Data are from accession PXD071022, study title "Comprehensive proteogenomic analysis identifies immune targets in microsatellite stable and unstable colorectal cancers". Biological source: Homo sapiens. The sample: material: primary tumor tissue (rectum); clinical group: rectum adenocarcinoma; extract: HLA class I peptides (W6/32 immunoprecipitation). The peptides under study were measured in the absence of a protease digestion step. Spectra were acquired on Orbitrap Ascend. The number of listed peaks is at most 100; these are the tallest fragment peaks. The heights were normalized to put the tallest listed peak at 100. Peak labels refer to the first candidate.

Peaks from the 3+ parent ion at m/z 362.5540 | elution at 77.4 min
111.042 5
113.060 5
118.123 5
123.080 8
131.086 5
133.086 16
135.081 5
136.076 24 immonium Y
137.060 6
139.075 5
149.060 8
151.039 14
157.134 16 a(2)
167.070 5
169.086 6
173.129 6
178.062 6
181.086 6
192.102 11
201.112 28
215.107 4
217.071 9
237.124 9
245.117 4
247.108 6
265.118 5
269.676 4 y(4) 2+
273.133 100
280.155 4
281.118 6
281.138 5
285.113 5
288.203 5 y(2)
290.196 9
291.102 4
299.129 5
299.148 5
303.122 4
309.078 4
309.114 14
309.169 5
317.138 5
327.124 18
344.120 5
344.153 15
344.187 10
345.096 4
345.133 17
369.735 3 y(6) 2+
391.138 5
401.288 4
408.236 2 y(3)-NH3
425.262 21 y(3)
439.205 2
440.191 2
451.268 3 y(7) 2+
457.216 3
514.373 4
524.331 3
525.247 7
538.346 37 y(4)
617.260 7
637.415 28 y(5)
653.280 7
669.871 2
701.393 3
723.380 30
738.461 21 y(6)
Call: ALYTVLHRL 99%
PTMs: none
Chemical formula: C51H84N14O12
Calculated monoisotopic mass: 1084.6393 Da
Precursor error: +0.8 ppm
Matched intensity: 24%
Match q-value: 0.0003
Observed mass: 1084.640 Da
Order taken from the database: A1-L2, R8-L9